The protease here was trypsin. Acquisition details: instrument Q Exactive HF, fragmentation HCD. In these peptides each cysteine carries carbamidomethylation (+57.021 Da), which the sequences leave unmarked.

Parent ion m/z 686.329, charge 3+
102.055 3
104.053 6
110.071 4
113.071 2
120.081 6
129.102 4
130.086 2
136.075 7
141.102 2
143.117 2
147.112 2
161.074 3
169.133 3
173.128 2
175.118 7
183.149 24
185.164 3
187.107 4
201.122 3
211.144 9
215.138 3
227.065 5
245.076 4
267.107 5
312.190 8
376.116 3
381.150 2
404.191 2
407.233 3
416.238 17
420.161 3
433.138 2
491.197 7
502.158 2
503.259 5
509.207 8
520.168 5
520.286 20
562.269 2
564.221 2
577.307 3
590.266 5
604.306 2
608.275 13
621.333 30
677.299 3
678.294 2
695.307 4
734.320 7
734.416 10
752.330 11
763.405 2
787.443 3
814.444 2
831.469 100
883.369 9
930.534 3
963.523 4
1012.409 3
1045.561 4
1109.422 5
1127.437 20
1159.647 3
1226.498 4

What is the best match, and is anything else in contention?
  EHNGAVSGMEDVPITPFTR 0.99

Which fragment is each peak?
a1+ at 102.055, imm M at 104.053, imm H at 110.071, imm F at 120.081, y1+ at 175.118, int(PI-CO) at 183.149, int(VS) at 187.107, int(PI) at 211.144, int(IT) at 215.138, int(ED-H2O) at 227.065, int(ED) at 245.076, b2+ at 267.107, int(PIT) at 312.190, int(MED) at 376.116, b3+ at 381.150, y7-H2O++ at 407.233, y7++ at 416.238, b4-H2O+ at 420.161, int(GMED) at 433.138, b5-H2O+ at 491.197, y4-NH3+ at 503.259, b5+ at 509.207, y4+ at 520.286, b11++ at 564.221, b6-H2O+ at 590.266, y5-NH3+ at 604.306, b6+ at 608.275, y5+ at 621.333, b7-H2O+ at 677.299, b7+ at 695.307, b8-H2O+ at 734.320, y6+ at 734.416, b8+ at 752.330, y7-NH3+ at 814.444, y7+ at 831.469, b9+ at 883.369, y8+ at 930.534, b10+ at 1012.409, y9+ at 1045.561, b11-H2O+ at 1109.422, b11+ at 1127.437, b12+ at 1226.498